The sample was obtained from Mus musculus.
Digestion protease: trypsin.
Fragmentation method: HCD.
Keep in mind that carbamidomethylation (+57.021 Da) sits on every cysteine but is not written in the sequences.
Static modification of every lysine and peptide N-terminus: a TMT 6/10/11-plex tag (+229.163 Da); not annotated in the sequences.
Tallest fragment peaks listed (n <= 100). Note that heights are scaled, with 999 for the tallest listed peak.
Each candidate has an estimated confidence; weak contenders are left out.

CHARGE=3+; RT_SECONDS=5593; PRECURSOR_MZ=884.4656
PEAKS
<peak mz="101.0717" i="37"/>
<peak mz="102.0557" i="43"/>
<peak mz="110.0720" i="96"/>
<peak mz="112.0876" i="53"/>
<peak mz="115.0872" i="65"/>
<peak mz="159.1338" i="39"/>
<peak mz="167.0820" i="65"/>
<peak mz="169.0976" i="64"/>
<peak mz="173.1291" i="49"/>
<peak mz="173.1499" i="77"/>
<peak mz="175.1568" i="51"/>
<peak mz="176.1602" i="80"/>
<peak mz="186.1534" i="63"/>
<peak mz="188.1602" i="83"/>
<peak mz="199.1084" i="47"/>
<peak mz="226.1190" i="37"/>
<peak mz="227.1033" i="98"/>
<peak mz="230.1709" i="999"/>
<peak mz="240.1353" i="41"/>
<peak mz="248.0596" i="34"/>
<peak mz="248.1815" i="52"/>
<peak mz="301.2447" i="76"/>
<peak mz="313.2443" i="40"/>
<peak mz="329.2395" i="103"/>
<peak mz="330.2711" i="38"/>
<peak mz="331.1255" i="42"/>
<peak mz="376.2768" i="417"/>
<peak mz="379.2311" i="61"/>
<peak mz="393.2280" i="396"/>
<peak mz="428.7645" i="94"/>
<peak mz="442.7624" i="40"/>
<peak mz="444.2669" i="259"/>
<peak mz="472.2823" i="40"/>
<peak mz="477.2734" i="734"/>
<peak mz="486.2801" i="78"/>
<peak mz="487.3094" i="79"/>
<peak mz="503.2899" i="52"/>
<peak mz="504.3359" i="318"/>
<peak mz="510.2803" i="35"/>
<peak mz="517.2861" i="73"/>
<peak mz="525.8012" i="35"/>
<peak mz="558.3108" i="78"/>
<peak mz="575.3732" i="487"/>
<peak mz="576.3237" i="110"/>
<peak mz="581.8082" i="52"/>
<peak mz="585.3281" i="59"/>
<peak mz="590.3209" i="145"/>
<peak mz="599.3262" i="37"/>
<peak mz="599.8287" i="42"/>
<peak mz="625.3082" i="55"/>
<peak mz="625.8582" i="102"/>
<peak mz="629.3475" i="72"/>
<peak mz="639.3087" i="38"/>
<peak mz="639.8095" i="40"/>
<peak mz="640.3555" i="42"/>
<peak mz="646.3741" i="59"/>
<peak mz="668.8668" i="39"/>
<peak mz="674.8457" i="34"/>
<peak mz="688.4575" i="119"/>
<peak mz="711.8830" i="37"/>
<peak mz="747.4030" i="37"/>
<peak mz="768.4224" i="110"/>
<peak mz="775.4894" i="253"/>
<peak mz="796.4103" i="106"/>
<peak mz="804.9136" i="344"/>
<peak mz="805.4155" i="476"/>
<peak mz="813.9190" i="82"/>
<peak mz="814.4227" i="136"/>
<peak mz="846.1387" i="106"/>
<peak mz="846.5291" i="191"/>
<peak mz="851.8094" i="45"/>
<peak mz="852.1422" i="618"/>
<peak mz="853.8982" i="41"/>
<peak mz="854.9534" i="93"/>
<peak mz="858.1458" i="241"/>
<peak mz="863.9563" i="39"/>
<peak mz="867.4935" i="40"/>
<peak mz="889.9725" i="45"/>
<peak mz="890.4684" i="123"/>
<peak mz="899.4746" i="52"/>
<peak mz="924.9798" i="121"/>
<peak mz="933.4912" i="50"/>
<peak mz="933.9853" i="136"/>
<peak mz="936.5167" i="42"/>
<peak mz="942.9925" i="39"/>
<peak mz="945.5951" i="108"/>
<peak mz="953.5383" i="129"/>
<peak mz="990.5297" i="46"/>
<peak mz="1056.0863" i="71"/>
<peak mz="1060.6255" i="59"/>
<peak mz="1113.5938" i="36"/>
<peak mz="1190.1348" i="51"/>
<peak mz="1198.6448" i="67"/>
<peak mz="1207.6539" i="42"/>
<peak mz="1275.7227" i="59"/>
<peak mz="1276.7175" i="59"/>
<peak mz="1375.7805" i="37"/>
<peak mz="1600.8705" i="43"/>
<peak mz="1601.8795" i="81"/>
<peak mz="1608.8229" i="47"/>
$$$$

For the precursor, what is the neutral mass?
With 1.00728 as the proton mass, (m/z − 1.00728) × 3 = 2650.375 Da.

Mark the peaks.
230.1709 tag ion | 477.2734 b7-H3PO4 2+ | 575.3732 y3 | 805.4155 b14-H3PO4 2+ isotope | 376.2768 y1 | 393.2280 b5 2+ | 804.9136 b14-H3PO4 2+ | 504.3359 y2 | 444.2669 b2 | 775.4894 y5 | 846.5291 y6 | 590.3209 b9-H3PO4 2+ | 933.9853 y16 2+ | 953.5383 b7-H3PO4 | 924.9798 y16-H2O 2+ | 688.4575 y4 | 768.4224 b5-NH3 | 945.5951 y7 | 329.2395 b1 | 227.1033 internal PE | 1601.8795 y14 isotope | 487.3094 y2-NH3 | 558.3108 b3 | 301.2447 a1 | 629.3475 b4 | 1060.6255 y8 | 1276.7175 y11 isotope | 1275.7227 y11 | 112.0876 imm. R-NH3 | 933.4912 b17-H3PO4 2+ | 199.1084 internal PE-CO | 1608.8229 b14-H3PO4 | 851.8094 prec-H3PO4 3+ | 889.9725 b16-H3PO4 2+ | 102.0557 imm. E | 1600.8705 y14 | 331.1255 internal GSAD | 853.8982 b14 2+ | 639.8095 b9 2+ isotope | 442.7624 b6 2+ | 867.4935 b6-NH3 | 639.3087 b9 2+ | 711.8830 b12-H3PO4 2+ | 747.4030 b13-H3PO4 2+ | 101.0717 imm. Q | 525.8012 b8-H3PO4 2+

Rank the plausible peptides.
VDNARVS[Phospho]PEVGSADVASIAQK (confidence 99%)